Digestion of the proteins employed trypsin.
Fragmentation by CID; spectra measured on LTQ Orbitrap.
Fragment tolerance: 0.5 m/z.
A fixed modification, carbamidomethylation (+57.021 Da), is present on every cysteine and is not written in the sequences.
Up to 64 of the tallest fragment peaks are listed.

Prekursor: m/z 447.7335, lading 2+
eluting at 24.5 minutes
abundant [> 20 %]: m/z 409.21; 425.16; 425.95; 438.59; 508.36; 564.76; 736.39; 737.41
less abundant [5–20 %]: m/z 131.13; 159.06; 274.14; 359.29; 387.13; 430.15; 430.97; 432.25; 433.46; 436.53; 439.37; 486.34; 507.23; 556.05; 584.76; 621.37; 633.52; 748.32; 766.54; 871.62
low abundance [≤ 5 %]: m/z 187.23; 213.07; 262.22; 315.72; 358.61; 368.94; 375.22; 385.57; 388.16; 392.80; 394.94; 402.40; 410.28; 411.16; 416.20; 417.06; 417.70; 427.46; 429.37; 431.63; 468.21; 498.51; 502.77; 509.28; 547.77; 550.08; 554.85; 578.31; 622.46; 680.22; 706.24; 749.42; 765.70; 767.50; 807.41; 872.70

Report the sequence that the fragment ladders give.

At charge 2+, a precursor m/z of 447.7335 gives a neutral mass of 893.452 Da.

y-ion ladder, read starting at the C-terminus, from H2O plus a proton (19.018):
y2 262.22: +243.20 = a mass that would fit D + K/Q, or E + N, or G + W, or R + S
y3 409.21: +146.99 = F
y4 508.36: +99.15 = V
y5 621.37: +113.01 = L/I
y6 736.39: +115.02 = D
y7 807.41: +71.02 = A
Subtract the last y ion from the whole peptide (MH+): 87.05 = S

b ladder, starting at 1.007 for a proton, read from the N-terminus:
b2 159.06: +158.05 = a mass that would fit A + S, or G + T
b3 274.14: +115.08 = D
b4 387.13: +112.99 = L/I
b5 486.34: +99.21 = V
b7 748.32: +261.98 = a mass that would fit D + F, or D + M(+15.99), or M + M, or V + Y
Last b ion to MH+ minus water: 128.13 = K/Q

From b 748.32, y 262.22 and the neutral mass: 115.07 = D

matched_peptide = SADIVFDK; calculated_mass = 893.449 Da. The masses do not tell L from I or K from Q, so that choice is not read from the ladders.

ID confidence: 99%
Assigned peaks: 736.39 (y6+); 508.36 (y4+); 438.59 (precursor-H2O++); 737.41 (y6+ iso1); 409.21 (y3+); 387.13 (b4+); 621.37 (y5+); 159.06 (b2+); 748.32 (b7+); 274.14 (b3+); 486.34 (b5+); 131.13 (a2+); 262.22 (y2+); 509.28 (y4+ iso1); 749.42 (b7+ iso1); 468.21 (b5-H2O+); 807.41 (y7+); 622.46 (y5+ iso1); 410.28 (y3+ iso1); 388.16 (b4+ iso1)